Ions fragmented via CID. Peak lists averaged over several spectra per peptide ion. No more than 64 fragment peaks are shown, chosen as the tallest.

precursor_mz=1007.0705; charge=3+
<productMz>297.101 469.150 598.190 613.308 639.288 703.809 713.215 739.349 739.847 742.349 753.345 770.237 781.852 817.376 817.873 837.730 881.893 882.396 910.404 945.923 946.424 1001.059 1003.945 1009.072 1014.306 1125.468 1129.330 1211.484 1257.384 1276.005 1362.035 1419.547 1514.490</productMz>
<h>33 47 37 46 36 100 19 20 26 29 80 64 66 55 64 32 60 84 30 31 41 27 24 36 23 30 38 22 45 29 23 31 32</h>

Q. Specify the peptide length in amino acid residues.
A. 28 residues.

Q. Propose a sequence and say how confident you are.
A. EDLAALEKDYEEVGAEGADDEGDEGDDY, probability 99%

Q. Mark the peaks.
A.
297.101: y2 +DY
469.150: y4 +GD
598.190: y5 +E
713.215: y6 +D
770.237: y7 +G
1014.306: y9 +DE
1129.330: y10 +D
1257.384: y12 +GA
1514.490: y15 +GAE
613.308: b6
742.349: b7 +E
639.288: b11^2
703.809: b12^2 +E
753.345: b13^2 +V
781.852: b14^2 +G
817.376: b15^2 +A
881.893: b16^2 +E
910.404: b17^2 +G
945.923: b18^2 +A
1125.468: b21^2 +DDE
1211.484: b23^2 +GD
1276.005: b24^2 +E
1362.035: b26^2 +GD
1419.547: b27^2 +D
1001.059: parent-18^3
817.873: b15^2 isotope
882.396: b16^2 isotope
946.424: b18^2 isotope